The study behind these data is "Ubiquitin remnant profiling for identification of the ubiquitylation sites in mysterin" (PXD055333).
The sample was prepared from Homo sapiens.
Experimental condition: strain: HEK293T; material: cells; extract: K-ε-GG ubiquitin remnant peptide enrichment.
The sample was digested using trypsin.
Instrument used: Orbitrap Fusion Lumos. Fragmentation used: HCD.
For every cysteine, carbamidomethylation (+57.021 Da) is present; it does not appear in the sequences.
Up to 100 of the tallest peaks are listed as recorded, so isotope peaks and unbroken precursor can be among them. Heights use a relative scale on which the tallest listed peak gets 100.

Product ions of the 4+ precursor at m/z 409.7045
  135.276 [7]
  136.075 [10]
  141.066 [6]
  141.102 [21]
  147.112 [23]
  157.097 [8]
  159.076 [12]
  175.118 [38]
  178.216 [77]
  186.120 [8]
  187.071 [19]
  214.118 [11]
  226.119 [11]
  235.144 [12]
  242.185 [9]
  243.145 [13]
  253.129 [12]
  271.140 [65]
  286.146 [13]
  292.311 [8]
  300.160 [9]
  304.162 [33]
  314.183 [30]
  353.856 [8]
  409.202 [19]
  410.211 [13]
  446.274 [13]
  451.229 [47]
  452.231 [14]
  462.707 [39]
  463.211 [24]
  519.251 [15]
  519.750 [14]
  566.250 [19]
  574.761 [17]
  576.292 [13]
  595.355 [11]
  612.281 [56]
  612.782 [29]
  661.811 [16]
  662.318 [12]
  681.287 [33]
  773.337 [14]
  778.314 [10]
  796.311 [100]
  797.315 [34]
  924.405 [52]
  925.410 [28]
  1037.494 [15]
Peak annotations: 175.118 y(1) +R; 304.162 y(2) +E; 451.229 y(3) +F; 226.119 y(3)(2+); 566.250 y(4) +D; 681.287 y(5) +D; 796.311 y(6) +D; 924.405 y(7) +K; 462.707 y(7)(2+); 1037.494 y(8) +L; 519.251 y(8)(2+); 612.281 y(10)(2+) +GE; 661.811 y(11)(2+) +V; 314.183 b(2) +AK[+114.0429]; 300.160 b(5)(2+) +VGE; 574.761 y(9)-18(2+); 157.097 VG internal; 159.076 GE-28 internal; 187.071 GE internal; 242.185 LK internal; 452.231 y(3)+i; 463.211 y(7)(2+)+i; 519.750 y(8)(2+)+i; 612.782 y(10)(2+)+i; 662.318 y(11)(2+)+i; 797.315 y(6)+i; 925.410 y(7)+i
Sequences that fit:
- AK[+114.0429]VGELKDDDFER (prob. 99%)
Formula: C69H110N20O26; Calculated mass: 1634.7900 Da; Explained intensity: 65%; Backbone bonds with an ion: 10 of 12; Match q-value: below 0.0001; Source protein: Dual specificity mitogen-activated protein kinase kinase 2 (MAP2K2, P36507); Measured neutral mass: 1634.789 Da; Order not fixed by the main ion series: A1-K2, G4-E5